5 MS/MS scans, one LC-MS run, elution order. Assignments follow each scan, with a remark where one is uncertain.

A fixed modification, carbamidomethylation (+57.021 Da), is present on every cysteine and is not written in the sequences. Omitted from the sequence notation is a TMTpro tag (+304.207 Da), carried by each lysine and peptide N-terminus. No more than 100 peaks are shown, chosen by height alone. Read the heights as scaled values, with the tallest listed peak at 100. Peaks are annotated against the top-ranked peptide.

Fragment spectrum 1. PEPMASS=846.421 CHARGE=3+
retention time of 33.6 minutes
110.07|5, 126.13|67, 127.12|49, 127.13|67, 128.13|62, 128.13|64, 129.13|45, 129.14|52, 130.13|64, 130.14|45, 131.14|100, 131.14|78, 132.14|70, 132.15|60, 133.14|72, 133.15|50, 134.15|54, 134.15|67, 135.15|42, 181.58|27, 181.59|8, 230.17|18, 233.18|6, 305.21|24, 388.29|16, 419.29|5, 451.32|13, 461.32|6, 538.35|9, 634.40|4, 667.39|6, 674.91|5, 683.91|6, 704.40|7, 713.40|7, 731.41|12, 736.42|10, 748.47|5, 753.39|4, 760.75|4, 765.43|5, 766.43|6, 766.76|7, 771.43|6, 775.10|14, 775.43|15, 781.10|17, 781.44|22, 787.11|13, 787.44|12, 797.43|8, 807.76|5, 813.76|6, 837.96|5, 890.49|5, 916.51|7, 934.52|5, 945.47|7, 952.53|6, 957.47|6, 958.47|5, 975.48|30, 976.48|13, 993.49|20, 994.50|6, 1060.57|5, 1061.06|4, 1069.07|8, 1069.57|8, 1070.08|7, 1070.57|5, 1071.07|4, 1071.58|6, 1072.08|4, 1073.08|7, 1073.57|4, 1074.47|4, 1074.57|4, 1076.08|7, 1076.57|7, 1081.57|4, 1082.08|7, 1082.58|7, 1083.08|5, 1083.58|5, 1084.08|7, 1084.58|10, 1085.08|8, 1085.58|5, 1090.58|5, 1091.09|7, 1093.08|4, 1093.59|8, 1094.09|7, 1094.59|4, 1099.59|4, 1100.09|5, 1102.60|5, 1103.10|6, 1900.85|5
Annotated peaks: 126.13 (tag reporter); 127.12 (tag reporter); 127.13 (tag reporter); 128.13 (tag reporter); 128.13 (tag reporter); 129.13 (tag reporter); 129.14 (tag reporter); 130.13 (tag reporter); 130.14 (tag reporter); 131.14 (tag reporter); 131.14 (tag reporter); 132.14 (tag reporter); 132.15 (tag reporter); 133.14 (tag reporter); 133.15 (tag reporter); 134.15 (tag reporter); 134.15 (tag reporter); 135.15 (tag reporter); 305.21 (intact tag); 451.32 (y1); 461.32 (b1); 538.35 (y2); 634.40 (a3); 667.39 (y3); 683.91 (y7-H3PO4^2+); 704.40 (b7-H3PO4^2+); 731.41 (b4-H3PO4); 736.42 (y4-H3PO4); 753.39 (b7^2+); 813.76 (precursor-H3PO4^3+); 934.52 (y6-H3PO4); 975.48 (b6-H3PO4); 976.48 (b6-H3PO4 13C)
Putative peptide: RNSS[+79.9663]EDKPTS[+79.9663]ESK (95%)

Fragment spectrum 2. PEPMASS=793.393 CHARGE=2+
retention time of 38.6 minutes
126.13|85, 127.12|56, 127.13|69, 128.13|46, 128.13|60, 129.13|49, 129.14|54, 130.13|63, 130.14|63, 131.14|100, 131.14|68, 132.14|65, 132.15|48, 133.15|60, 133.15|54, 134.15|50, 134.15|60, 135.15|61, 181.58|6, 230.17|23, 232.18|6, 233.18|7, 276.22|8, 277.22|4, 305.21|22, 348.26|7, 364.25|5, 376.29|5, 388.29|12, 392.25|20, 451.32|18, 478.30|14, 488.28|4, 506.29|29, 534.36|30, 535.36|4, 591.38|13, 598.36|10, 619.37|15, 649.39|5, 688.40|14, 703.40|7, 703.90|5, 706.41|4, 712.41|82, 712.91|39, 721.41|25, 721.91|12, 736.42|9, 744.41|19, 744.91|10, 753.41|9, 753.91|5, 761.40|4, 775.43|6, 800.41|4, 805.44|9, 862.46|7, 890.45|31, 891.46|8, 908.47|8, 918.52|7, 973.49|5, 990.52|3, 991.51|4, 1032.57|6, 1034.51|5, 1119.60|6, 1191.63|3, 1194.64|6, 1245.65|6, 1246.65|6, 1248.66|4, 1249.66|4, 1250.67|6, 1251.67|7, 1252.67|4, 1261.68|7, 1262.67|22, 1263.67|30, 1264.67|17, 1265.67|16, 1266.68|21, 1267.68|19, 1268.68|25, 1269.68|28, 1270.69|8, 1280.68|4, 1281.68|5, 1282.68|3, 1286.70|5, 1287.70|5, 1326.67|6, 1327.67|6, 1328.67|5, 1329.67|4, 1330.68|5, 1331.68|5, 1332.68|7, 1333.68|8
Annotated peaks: 126.13 (tag reporter); 127.12 (tag reporter); 127.13 (tag reporter); 128.13 (tag reporter); 128.13 (tag reporter); 129.13 (tag reporter); 129.14 (tag reporter); 130.13 (tag reporter); 130.14 (tag reporter); 131.14 (tag reporter); 131.14 (tag reporter); 132.14 (tag reporter); 132.15 (tag reporter); 133.15 (tag reporter); 133.15 (tag reporter); 134.15 (tag reporter); 134.15 (tag reporter); 135.15 (tag reporter); 305.21 (intact tag); 364.25 (a1); 392.25 (b1); 451.32 (y1); 478.30 (a2); 488.28 (b2-H2O); 506.29 (b2); 534.36 (y2-CH4SO); 535.36 (y2-CH4SO 13C); 591.38 (a3); 598.36 (y2); 619.37 (b3); 649.39 (y3-CH4SO); 688.40 (b4-H3PO4); 736.42 (y4-CH4SO); 744.41 (precursor-H3PO4^2+); 744.91 (precursor-H3PO4^2+ 13C); 761.40 (precursor-CH4SO^2+); 775.43 (b5-H3PO4); 800.41 (y4); 890.45 (b6-H3PO4); 891.46 (b6-H3PO4 13C)
Putative peptide: SNIS[+79.9663]SDM[+15.9949]K (70%) or SNISS[+79.9663]DM[+15.9949]K (30%)

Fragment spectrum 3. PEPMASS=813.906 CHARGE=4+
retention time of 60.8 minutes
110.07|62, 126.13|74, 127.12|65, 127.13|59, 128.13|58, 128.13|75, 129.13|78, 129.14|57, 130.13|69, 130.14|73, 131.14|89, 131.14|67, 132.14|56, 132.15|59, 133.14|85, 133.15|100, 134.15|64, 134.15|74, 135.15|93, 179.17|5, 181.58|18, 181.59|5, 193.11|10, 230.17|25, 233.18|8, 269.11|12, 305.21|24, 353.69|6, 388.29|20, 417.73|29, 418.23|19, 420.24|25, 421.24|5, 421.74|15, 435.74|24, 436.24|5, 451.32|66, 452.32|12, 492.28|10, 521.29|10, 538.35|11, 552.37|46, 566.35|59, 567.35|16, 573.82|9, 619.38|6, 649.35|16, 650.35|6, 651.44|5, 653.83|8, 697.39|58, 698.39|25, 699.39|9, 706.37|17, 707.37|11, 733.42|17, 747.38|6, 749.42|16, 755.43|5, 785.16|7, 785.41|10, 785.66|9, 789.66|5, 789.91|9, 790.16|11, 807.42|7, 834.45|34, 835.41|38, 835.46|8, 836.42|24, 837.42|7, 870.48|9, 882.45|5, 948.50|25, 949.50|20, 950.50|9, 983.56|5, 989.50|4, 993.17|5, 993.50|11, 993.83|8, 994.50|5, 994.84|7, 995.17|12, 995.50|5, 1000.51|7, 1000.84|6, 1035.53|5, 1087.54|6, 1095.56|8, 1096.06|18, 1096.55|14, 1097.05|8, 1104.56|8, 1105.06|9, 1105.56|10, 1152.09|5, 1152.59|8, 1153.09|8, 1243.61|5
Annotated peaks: 110.07 (imm. H); 126.13 (tag reporter); 127.12 (tag reporter); 127.13 (tag reporter); 128.13 (tag reporter); 128.13 (tag reporter); 129.13 (tag reporter); 129.14 (tag reporter); 130.13 (tag reporter); 130.14 (tag reporter); 131.14 (tag reporter); 131.14 (tag reporter); 132.14 (tag reporter); 132.15 (tag reporter); 133.14 (tag reporter); 133.15 (tag reporter); 134.15 (tag reporter); 134.15 (tag reporter); 135.15 (tag reporter); 269.11 (internal HM); 305.21 (intact tag); 417.73 (y4^2+); 418.23 (y4^2+ 13C); 420.24 (b1); 421.24 (b1 13C); 451.32 (y1); 452.32 (y1 13C); 521.29 (b2); 566.35 (y2); 567.35 (y2 13C); 649.35 (b3); 650.35 (b3 13C); 697.39 (y3); 698.39 (y3 13C); 699.39 (y3 13C2); 706.37 (b4); 707.37 (b4 13C); 733.42 (internal KGNE); 807.42 (a5); 834.45 (y4); 835.41 (b5); 836.42 (b5 13C); 837.42 (b5 13C2); 948.50 (b6); 949.50 (b6 13C); 950.50 (b6 13C2); 1035.53 (b7); 1104.56 (b8-H3PO4); 1105.56 (b8-H3PO4 13C)
Putative peptide: DTQGELSS[+79.9663]QKGNEENIHMDK (90%) or DTQGELS[+79.9663]SQKGNEENIHMDK (10%)

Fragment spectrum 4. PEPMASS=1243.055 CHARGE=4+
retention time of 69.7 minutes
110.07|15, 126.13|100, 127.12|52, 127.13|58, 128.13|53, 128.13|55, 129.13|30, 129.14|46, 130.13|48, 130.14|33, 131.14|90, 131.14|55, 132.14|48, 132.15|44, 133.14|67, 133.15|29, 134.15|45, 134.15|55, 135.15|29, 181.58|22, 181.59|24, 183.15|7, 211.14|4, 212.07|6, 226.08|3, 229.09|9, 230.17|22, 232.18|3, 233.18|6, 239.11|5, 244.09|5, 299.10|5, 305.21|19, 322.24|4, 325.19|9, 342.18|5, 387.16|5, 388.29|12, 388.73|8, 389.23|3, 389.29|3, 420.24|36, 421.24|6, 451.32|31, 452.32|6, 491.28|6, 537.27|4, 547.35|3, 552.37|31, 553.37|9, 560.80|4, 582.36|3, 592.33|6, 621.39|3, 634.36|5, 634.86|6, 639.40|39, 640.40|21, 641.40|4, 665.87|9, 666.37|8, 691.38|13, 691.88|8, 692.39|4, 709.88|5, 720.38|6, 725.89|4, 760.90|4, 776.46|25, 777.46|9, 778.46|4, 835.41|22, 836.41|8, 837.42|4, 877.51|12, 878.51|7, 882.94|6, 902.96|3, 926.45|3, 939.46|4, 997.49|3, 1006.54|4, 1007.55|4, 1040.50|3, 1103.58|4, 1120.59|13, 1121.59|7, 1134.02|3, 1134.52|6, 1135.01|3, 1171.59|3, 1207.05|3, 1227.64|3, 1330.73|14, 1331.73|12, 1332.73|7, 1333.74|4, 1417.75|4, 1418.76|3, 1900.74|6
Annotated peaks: 110.07 (imm. H); 126.13 (tag reporter); 127.12 (tag reporter); 127.13 (tag reporter); 128.13 (tag reporter); 128.13 (tag reporter); 129.13 (tag reporter); 129.14 (tag reporter); 130.13 (tag reporter); 130.14 (tag reporter); 131.14 (tag reporter); 131.14 (tag reporter); 132.14 (tag reporter); 132.15 (tag reporter); 133.14 (tag reporter); 133.15 (tag reporter); 134.15 (tag reporter); 134.15 (tag reporter); 135.15 (tag reporter); 183.15 (internal PI-CO); 211.14 (internal PI); 229.09 (internal NN); 239.11 (internal TH); 244.09 (internal QD); 305.21 (intact tag); 325.19 (internal PIN); 342.18 (internal NNI); 387.16 (internal SNNA); 388.73 (y4^2+); 389.23 (y4^2+ 13C); 420.24 (b1); 421.24 (b1 13C); 451.32 (y1); 452.32 (y1 13C); 491.28 (b2); 547.35 (internal KN); 552.37 (y2); 553.37 (y2 13C); 560.80 (y7^2+); 592.33 (b3); 621.39 (y3-H2O); 634.36 (b6^2+); 634.86 (b6^2+ 13C); 639.40 (y3); 640.40 (y3 13C); 641.40 (y3 13C2); 665.87 (y9^2+); 666.37 (y9^2+ 13C); 691.38 (b7^2+); 691.88 (b7^2+ 13C); 692.39 (a4); 720.38 (b4); 725.89 (b8-H3PO4^2+); 776.46 (y4); 777.46 (y4 13C); 778.46 (y4 13C2); 835.41 (b5); 836.41 (b5 13C); 837.42 (b5 13C2); 877.51 (y5); 878.51 (y5 13C); 1006.54 (y6); 1007.55 (y6 13C); 1120.59 (y7); 1121.59 (y7 13C); 1330.73 (y9); 1331.73 (y9 13C); 1332.73 (y9 13C2); 1333.74 (y9 13C3); 1417.75 (y10); 1418.76 (y10 13C)
Putative peptide: DATQDKNS[+79.9663]S[+79.9663]EDNNCNFSENNISNNASPINETHSTK (30%) or DATQDKNS[+79.9663]SEDNNCNFSENNIS[+79.9663]NNASPINETHSTK (20%) or DATQDKNS[+79.9663]SEDNNCNFS[+79.9663]ENNISNNASPINETHSTK (15%) or DATQDKNS[+79.9663]SEDNNCNFSENNISNNAS[+79.9663]PINETHSTK (15%)

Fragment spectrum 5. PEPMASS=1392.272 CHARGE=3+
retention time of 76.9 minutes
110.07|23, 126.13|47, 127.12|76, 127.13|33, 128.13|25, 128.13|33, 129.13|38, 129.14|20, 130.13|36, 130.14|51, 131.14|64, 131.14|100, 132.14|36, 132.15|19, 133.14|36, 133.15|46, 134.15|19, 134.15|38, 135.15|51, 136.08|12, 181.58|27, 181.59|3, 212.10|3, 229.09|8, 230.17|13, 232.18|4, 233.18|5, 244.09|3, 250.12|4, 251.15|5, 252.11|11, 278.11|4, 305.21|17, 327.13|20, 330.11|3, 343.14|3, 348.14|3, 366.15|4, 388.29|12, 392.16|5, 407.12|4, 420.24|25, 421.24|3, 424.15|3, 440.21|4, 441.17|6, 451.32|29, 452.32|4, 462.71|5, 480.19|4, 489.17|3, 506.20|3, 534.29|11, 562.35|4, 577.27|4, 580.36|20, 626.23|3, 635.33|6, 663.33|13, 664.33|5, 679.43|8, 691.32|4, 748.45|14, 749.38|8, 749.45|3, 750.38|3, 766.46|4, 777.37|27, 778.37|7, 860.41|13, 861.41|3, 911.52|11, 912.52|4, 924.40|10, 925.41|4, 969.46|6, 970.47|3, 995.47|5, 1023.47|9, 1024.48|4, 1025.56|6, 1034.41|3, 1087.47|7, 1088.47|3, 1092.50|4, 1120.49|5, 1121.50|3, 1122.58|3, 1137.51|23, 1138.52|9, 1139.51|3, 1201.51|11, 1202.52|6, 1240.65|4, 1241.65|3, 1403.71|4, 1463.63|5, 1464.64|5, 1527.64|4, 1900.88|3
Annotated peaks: 110.07 (imm. H); 126.13 (tag reporter); 127.12 (tag reporter); 127.13 (tag reporter); 128.13 (tag reporter); 128.13 (tag reporter); 129.13 (tag reporter); 129.14 (tag reporter); 130.13 (tag reporter); 130.14 (tag reporter); 131.14 (tag reporter); 131.14 (tag reporter); 132.14 (tag reporter); 132.15 (tag reporter); 133.14 (tag reporter); 133.15 (tag reporter); 134.15 (tag reporter); 134.15 (tag reporter); 135.15 (tag reporter); 136.08 (imm. Y); 212.10 (internal NP); 229.09 (internal NN); 244.09 (internal NE); 250.12 (internal YN-CO); 251.15 (internal IH); 252.11 (internal HN); 278.11 (internal YN); 305.21 (intact tag); 327.13 (internal PND); 343.14 (internal NNN); 366.15 (internal HNN); 392.16 (internal NNY); 420.24 (b1); 421.24 (b1 13C); 440.21 (internal PNDI); 441.17 (internal NPND); 451.32 (y1); 452.32 (y1 13C); 480.19 (internal HNNN); 506.20 (internal NNNY); 534.29 (b2); 562.35 (y2-H2O); 577.27 (internal PNDIH); 580.36 (y2); 635.33 (a3); 663.33 (b3); 664.33 (b3 13C); 679.43 (y3); 691.32 (internal PNDIHN); 748.45 (y4-H3PO4); 749.38 (a4); 749.45 (y4-H3PO4 13C); 750.38 (a4 13C); 777.37 (b4); 778.37 (b4 13C); 860.41 (b5-CH4SO); 861.41 (b5-CH4SO 13C); 911.52 (y5-H3PO4); 912.52 (y5-H3PO4 13C); 924.40 (b5); 925.41 (b5 13C); 1023.47 (b6-CH4SO); 1024.48 (b6-CH4SO 13C); 1025.56 (y6-H3PO4); 1087.47 (b6); 1088.47 (b6 13C); 1137.51 (b7-CH4SO); 1138.52 (b7-CH4SO 13C); 1139.51 (b7-CH4SO 13C2); 1201.51 (b7); 1202.52 (b7 13C); 1240.65 (y8-H3PO4); 1241.65 (y8-H3PO4 13C); 1403.71 (y9-H3PO4); 1463.63 (b10-CH4SO); 1464.64 (b10-CH4SO 13C); 1527.64 (b10)
Putative peptide: DNENM[+15.9949]YNPNDIHNNNYNNYYTNNYS[+79.9663]VEK (98%)

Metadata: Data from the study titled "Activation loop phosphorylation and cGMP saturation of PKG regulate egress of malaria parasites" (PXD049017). The sample was obtained from Plasmodium falciparum 3D7. Saponin-lysed schizonts, urea extraction, LysC/trypsin digestion, TMTpro 18-plex labelling, SMOAC (TiO2 and Fe-NTA) phosphopeptide enrichment, high-pH reversed-phase fractionation; nanoLC on 50 cm EASY-Spray column, Orbitrap DDA with HCD MS2 and SPS MS3. The sample: strain: 3D7; material: schizonts; treatment: compound 2 for 2 h then washout for 15 min; extract: phosphopeptides (SMOAC TiO2 and Fe-NTA), high pH reversed-phase fraction; tmt mix: PKG-GFP control, pkg T695A and pkg T695E lines (rapamycin treated), 3 biological x 2 technical replicates; fraction: 4. enzyme=trypsin. Tandem mass spectra were obtained on Orbitrap Eclipse by means of HCD fragmentation.